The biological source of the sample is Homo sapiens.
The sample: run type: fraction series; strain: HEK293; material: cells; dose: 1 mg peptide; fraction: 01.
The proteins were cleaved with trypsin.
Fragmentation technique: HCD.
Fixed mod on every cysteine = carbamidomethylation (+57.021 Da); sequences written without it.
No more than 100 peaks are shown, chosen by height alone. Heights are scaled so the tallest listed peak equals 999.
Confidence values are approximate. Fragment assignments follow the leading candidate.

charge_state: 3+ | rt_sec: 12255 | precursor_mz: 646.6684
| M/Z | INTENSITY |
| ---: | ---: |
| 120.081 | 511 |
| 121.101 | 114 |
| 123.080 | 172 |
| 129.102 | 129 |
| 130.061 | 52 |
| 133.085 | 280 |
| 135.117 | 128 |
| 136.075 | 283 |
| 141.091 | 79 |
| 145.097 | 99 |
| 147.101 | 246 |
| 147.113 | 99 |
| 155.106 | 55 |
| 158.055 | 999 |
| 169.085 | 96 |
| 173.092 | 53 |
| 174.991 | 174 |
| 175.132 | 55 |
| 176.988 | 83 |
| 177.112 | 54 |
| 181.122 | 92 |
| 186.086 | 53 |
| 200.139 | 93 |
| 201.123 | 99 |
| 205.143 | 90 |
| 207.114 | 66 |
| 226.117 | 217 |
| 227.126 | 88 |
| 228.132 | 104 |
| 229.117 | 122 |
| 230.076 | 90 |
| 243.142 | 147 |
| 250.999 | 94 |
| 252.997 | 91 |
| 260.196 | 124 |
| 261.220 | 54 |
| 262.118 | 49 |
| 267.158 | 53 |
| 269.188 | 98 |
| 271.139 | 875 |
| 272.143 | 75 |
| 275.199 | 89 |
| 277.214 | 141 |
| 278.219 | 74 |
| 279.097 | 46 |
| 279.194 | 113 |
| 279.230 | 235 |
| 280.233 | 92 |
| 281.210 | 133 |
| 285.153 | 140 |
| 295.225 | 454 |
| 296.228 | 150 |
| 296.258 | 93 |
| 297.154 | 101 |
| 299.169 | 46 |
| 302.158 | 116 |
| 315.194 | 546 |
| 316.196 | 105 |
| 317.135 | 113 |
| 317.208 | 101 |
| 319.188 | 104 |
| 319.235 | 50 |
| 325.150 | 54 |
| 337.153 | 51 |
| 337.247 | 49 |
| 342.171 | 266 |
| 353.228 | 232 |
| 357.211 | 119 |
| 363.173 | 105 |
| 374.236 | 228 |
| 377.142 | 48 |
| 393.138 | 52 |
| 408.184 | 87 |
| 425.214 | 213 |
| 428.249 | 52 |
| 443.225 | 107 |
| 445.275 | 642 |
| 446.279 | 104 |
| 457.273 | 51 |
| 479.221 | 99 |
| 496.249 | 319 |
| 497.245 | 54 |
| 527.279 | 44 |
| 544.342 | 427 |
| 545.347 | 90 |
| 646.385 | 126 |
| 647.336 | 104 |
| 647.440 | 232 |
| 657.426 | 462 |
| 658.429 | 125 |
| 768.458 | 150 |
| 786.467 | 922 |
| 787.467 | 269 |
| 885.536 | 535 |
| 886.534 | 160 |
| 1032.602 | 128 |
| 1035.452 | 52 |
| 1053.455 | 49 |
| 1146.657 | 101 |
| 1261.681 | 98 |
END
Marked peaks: 147.113 = y1, 260.196 = y2, 374.236 = y3, 445.275 = y4, 544.342 = y5, 657.426 = y6, 786.467 = y7, 885.536 = y8, 1032.602 = y9, 1146.657 = y10, 1261.681 = y11, 158.055 = b1, 271.139 = b2, 342.171 = b3, 443.225 = b4, 1053.455 = b9, 129.102 = y1-18, 357.211 = y3-17, 428.249 = y4-17, 768.458 = y7-18, 325.150 = b3-17, 425.214 = b4-18, 496.249 = b5-18, 1035.452 = b9-18, 130.061 = a1, 243.142 = a2, 145.097 = internal-AT-28, 173.092 = internal-AT, 186.086 = internal-AN, 200.139 = internal-NL-28, 201.123 = internal-VE-28, 228.132 = internal-NL, 229.117 = internal-VE, 230.076 = internal-DN, 262.118 = internal-NF, 279.097 = internal-YD, 285.153 = internal-VAN, 299.169 = internal-ANL, 377.142 = internal-DNF, 393.138 = internal-YDN, 120.081 = immonium F, 136.075 = immonium Y, 272.143 = b2+i, 446.279 = y4+i, 545.347 = y5+i, 658.429 = y6+i, 787.467 = y7+i, 886.534 = y8+i
Peptide matches:
1. (+43.01)-NLATAYDNFVELVANLK [confident]
Modifications: carbamylation on the N-terminus; Elemental formula: C87H136N22O28; Calculated monoisotopic mass: 1936.9894 Da; Error: -3.1 ppm; Cleavages seen: 15 of 16; Species: Homo sapiens; Neutral mass: 1936.983 Da; Residues whose order the peaks leave open: A5-Y6